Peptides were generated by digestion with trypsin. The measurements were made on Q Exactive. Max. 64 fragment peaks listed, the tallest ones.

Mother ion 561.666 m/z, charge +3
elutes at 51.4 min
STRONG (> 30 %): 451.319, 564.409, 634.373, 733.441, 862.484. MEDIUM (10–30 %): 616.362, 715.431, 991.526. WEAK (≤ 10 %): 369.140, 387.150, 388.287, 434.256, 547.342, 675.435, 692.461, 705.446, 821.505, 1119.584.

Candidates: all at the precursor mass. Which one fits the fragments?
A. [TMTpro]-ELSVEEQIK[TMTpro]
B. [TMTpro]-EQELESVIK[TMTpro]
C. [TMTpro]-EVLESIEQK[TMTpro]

Candidate A: [TMTpro]-ELSVEEQIK[TMTpro].

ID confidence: 0.99
Identified fragments: y1+ 451.32; y2+ 564.41; y3+ 692.46; y4+ 821.51; b1+ 434.26; b2+ 547.34; b3+ 634.37; b4+ 733.44; b5+ 862.48; b6+ 991.53; b7+ 1119.58; y3-NH3+ 675.44; b3-H2O+ 616.36; b4-H2O+ 715.43; a4+ 705.45; int. EEQ-H2O 369.14; int. EEQ 387.15